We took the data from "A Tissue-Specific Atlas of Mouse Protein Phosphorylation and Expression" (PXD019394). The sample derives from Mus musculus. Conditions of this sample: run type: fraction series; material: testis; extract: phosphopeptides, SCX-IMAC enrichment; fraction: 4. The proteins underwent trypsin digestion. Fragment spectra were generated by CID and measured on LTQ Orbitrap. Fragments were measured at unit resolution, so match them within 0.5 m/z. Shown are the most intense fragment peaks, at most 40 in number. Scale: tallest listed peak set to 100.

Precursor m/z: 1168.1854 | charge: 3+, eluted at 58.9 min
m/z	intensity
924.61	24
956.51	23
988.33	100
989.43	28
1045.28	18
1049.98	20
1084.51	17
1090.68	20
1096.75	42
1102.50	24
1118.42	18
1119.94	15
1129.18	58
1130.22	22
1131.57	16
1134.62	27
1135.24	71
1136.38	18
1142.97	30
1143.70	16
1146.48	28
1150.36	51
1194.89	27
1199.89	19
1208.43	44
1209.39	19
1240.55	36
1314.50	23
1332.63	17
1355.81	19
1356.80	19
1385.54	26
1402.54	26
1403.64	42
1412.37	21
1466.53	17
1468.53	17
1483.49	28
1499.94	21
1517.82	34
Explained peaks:
988.33,y8
1332.63,y12
1403.64,y13
924.61,y17²⁺
1517.82,y27²⁺
1096.75,y29³⁺
1466.53,b12
1049.98,b18²⁺
1208.43,b23-H3PO4²⁺
1385.54,y25²⁺ or y13-H2O
1135.24,precursor-H3PO4³⁺
989.43,y8+i
First choice: LTPRPS[+79.9663]PS[+79.9663]PMIESTPM[+15.9949]SIAGDATPLLDEMDR with an M+1 precursor 0.10 / LTPRPSPS[+79.9663]PMIEST[+79.9663]PM[+15.9949]SIAGDATPLLDEMDR with an M+1 precursor 0.05 / LT[+79.9663]PRPS[+79.9663]PSPMIESTPM[+15.9949]SIAGDATPLLDEMDR with an M+1 precursor 0.05 / LT[+79.9663]PRPSPS[+79.9663]PMIESTPM[+15.9949]SIAGDATPLLDEMDR with an M+1 precursor 0.05 / something unlisted 0.75
Same sequence; the site is what is uncertain.